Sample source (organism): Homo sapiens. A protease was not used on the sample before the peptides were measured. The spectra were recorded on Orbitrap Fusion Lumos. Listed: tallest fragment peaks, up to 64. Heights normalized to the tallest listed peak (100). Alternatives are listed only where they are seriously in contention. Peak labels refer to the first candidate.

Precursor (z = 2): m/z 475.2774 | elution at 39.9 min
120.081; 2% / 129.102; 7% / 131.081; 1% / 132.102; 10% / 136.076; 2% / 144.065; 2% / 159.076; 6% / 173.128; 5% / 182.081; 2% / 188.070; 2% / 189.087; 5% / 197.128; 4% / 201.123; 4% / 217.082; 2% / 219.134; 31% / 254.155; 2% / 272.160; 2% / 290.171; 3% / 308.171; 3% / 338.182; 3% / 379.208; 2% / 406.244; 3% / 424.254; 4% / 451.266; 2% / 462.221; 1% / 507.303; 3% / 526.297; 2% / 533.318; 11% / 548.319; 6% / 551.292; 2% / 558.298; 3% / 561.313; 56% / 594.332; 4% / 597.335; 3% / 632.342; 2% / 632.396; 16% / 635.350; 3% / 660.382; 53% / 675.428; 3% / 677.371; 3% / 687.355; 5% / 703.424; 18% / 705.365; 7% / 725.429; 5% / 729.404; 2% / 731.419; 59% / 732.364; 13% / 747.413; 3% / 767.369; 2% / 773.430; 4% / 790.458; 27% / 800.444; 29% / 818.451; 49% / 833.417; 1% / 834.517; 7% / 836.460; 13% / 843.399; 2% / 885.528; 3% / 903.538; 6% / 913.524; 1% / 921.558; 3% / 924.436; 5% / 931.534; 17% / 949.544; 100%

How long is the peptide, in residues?
It has 9 residues.

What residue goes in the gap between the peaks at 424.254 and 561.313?
Gap 137.059: histidine (H), residue mass 137.059.

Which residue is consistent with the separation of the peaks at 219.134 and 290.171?
The gap equals 71.037 and corresponds to alanine (A), which has a residue mass of 71.037.

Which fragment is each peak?
131.081 = int. AS-CO; 132.102 = y1; 159.076 = int. AS; 197.128 = a2; 201.123 = y2-H2O; 219.134 = y2; 272.160 = y3-H2O; 290.171 = y3; 308.171 = int. AHV; 379.208 = int. AHVA; 406.244 = b4-H2O; 424.254 = b4; 526.297 = y5; 533.318 = a5; 561.313 = b5; 597.335 = y6; 660.382 = b6; 703.424 = a7; 725.429 = y7; 731.419 = b7; 790.458 = a8; 800.444 = b8-H2O; 818.451 = b8; 949.544 = precursor

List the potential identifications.
[Gln->pyro-Glu]-QIKAHVASL 0.99

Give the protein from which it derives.
Ubiquitin-like FUBI-ribosomal protein eS30 fusion protein (FAU, P62861), residues 23 to 31.

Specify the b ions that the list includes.
b4, b5, b6, b7 and b8.

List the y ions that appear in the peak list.
y1, y2, y3, y5, y6 and y7.

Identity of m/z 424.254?
The ion at m/z 424.254 is b4, corresponding to the first 4 residues (QIKA), charge 1+.